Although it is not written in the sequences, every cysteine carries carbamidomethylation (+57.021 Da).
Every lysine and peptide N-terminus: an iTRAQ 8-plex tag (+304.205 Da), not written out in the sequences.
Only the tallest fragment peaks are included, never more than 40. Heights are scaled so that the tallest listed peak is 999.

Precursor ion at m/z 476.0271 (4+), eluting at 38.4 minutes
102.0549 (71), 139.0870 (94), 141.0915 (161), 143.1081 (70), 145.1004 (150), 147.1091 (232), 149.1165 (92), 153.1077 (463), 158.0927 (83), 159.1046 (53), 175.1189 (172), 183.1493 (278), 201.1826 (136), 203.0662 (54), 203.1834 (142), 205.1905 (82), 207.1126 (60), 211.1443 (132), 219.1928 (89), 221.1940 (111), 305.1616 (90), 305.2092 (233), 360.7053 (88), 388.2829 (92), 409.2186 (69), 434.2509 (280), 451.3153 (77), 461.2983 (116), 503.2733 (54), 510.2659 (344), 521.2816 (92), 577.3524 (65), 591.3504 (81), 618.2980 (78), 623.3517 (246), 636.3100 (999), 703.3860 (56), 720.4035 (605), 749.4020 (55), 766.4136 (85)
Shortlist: {"ESDIKPLTSFR": "99%"}
Modifications: only the fixed ones
Intensity explained: 60%
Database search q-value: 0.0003
Precursor neutral mass: 1900.079 Da
Order not fixed by the main ion series: S9-F10
Assigned peaks: immonium E = 102.05, y1-NH3 = 158.09, y1 = 175.12, int(PL-CO) = 183.15, int(SD) = 203.07, int(PL) = 211.14, y2-NH3 = 305.16, y6++ = 360.71, y3 = 409.22, b1 = 434.25, b2-H2O = 503.27, y4 = 510.27, b2 = 521.28, b5++ = 591.35, b3-H2O = 618.30, y5 = 623.35, b3 = 636.31, y6-NH3 = 703.39, y6 = 720.40, b4 = 749.40

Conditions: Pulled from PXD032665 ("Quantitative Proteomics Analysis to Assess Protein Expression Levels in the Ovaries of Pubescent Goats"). The origin of the sample is Capra hircus. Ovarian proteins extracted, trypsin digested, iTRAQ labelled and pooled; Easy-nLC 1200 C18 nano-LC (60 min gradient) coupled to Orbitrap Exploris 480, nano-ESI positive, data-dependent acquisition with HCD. Sample details: strain: Anhui white goat; material: ovary; itraq mix: prepubertal and pubertal ovaries. Proteins were digested with trypsin.